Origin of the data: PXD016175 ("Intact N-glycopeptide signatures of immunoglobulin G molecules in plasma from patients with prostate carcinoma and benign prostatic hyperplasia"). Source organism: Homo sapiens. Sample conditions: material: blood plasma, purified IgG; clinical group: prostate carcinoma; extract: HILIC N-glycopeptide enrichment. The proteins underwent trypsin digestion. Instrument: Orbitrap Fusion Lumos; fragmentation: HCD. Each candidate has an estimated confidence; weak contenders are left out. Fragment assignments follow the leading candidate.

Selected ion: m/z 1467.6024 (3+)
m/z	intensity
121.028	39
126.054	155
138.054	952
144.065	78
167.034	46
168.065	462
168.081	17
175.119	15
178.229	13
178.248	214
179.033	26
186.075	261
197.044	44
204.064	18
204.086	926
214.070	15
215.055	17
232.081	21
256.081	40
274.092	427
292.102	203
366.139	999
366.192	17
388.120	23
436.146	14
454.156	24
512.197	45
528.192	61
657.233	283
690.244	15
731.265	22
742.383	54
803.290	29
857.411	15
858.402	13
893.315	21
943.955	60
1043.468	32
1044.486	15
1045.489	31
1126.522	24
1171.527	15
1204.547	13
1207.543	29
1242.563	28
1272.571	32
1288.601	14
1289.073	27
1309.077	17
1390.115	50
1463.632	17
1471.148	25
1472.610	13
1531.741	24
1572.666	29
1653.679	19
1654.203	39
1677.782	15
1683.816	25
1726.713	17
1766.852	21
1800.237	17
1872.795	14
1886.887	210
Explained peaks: {"175.12": "y1 +R", "742.38": "y5", "857.41": "y6 +D", "1043.47": "y8 +GE", "1171.53": "y9 +Q", "1272.57": "y10 +T", "138.05": "HexNAc fragment oxonium", "144.07": "HexNAc fragment oxonium", "168.07": "HexNAc-2H2O oxonium", "186.08": "HexNAc-H2O oxonium", "204.09": "HexNAc oxonium", "274.09": "NeuAc-H2O oxonium", "292.10": "NeuAc oxonium", "366.14": "HexHexNAc oxonium", "512.20": "HexHexNAcFuc oxonium", "528.19": "Hex2HexNAc oxonium", "657.23": "HexHexNAcNeuAc oxonium", "943.96": "Y1^2+", "1045.49": "Y2^2+", "1126.52": "Y3^2+", "1207.54": "Y4^2+", "1683.82": "Y0", "1886.89": "Y1"}
Peptide: LAN(HexNAc5Hex6Fuc1NeuAc2)LTQGEDQYYLR with an M+1 precursor [very likely, 90%]
Modifications: an N-glycan of composition HexNAc5Hex6Fuc1NeuAc2 on N3
Elemental formula: C178H283N27O100
Matched intensity: 81%
Source protein: Clusterin (CLU, P10909)
Species: Homo sapiens
Precursor neutral mass: 4399.785 Da (M+1 peak)